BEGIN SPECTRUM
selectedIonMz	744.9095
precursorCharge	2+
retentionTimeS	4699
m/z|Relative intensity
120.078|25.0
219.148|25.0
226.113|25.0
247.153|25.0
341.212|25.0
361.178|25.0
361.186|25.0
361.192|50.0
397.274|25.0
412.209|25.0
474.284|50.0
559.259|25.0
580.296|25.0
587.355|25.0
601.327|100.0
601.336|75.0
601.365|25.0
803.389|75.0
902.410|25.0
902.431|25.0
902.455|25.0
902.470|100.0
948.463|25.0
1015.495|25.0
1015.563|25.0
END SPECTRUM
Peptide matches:
* FVNLLVSDPEISR: high, 90%
Chemical formula: C67H109N17O21 | Error: +4.1 ppm | Cleavages seen: 4 of 12 | Protein match: methionine synthase (CHLRE_06g250902v5, A0A2K3DLZ7) | Taxon: Chlamydomonas reinhardtii | Observed mass: 1487.804 Da | Stretches of unproven order: F1-N3, S7-D8, P9-R13
Labelled peaks: 601.327 = y5; 803.389 = y7; 902.455 = y8; 361.186 = b3; 587.355 = b5; 219.148 = a2

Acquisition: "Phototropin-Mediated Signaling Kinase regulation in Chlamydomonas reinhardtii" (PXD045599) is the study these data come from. Species: Chlamydomonas reinhardtii. Enzymatic digestion was performed using trypsin. The peptides were measured on TripleTOF 5600.